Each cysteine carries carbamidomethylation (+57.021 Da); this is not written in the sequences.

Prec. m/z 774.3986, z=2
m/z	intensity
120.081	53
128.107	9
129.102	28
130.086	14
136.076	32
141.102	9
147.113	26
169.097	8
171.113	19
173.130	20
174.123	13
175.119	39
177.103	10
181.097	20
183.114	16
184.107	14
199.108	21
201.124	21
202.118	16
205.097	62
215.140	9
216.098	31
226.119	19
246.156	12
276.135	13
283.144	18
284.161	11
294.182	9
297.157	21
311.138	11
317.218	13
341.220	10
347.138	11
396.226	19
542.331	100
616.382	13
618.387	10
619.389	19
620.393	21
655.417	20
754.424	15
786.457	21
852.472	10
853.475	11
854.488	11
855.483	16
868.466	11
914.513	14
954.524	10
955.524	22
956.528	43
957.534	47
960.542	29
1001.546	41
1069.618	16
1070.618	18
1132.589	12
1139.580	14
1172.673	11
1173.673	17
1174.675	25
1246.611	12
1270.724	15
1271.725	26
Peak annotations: y1 (147.113), y3 (317.218), y5 (542.331), y6 (655.417), y7 (786.457), y8 (914.513), y9 (1001.546), y10 (1132.589), b2 (201.124), y1-H2O (129.102), y1-NH3 (130.086), b2-H2O (183.114), b3-H2O (284.161), a2 (173.130), internal PQA (297.157), internal TNM (347.138), internal PQAV (396.226)
Assignment: VTTNMSQMLPQAVK (0.99)
Theoretical neutral mass: 1546.7847 Da
Precursor error: -1.3 ppm
Explained intensity: 31%
Backbone bonds with an ion: 9 of 13
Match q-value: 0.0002
Protein's organism: Gallus gallus
Observed mass: 1546.783 Da
Stretches of unproven order: V1-T2, T3-N4, P10-Q11, A12-V13

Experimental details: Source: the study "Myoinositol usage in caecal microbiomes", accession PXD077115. Taxon: Gallus gallus. Sample conditions: material: enrichment culture cell pellet from caecal digesta; treatment: 13C-labelled myo-inositol, 1 mM; dose: 1 mM; time: 8 hour incubation; medium: anaerobic minimal medium, 39 °C. enzyme=trypsin. The measurements used Q Exactive HF as the mass spectrometer and HCD for fragmentation.